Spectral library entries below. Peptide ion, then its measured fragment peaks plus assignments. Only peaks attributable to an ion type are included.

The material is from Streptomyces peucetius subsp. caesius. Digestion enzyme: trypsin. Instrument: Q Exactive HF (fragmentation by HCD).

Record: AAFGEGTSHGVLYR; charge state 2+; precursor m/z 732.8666
120.081/10000 immonium F,
989.518/5149 y_9,
607.358/4120 y_5,
110.072/3879 immonium H,
175.120/3683 y_1,
1175.585/3535 y_11,
661.827/3016 y_12^2+,
744.416/2825 y_6,
831.448/2787 y_7,
588.294/2331 y_11^2+,
451.267/1640 y_3,
495.264/1597 y_9^2+,
1118.555/1562 y_10,
932.495/1410 y_8,
115.087/1378 a_2,
338.184/1192 y_2,
652.826/1179 y_12-18^2+,
205.097/1114 int FG,
1322.655/996 y_12,
225.099/981 int SH,
697.347/972 y_13^2+,
579.287/939 y_11-18^2+
Posterior probability: 0.99

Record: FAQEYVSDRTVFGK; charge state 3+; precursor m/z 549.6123
120.081/10000 immonium F,
191.118/2517 a_2,
136.076/2340 immonium Y,
129.103/1666 y_1-18,
909.481/1320 y_8,
204.135/1301 y_2,
1008.548/903 y_9,
351.203/826 y_3,
147.113/798 y_1,
706.347/798 y_12-17^2+,
219.114/787 b_2,
1171.610/696 y_10,
130.087/692 y_1-17,
187.108/630 y_2-17,
258.109/624 int QE,
455.244/587 y_8^2+,
200.103/583 int AQ,
504.780/508 y_9^2+,
586.307/476 y_10^2+,
240.098/471 int QE-18,
186.124/421 y_2-18,
1300.653/346 y_11,
705.851/325 y_12-18^2+,
750.374/259 y_13^2+
Posterior probability: 0.99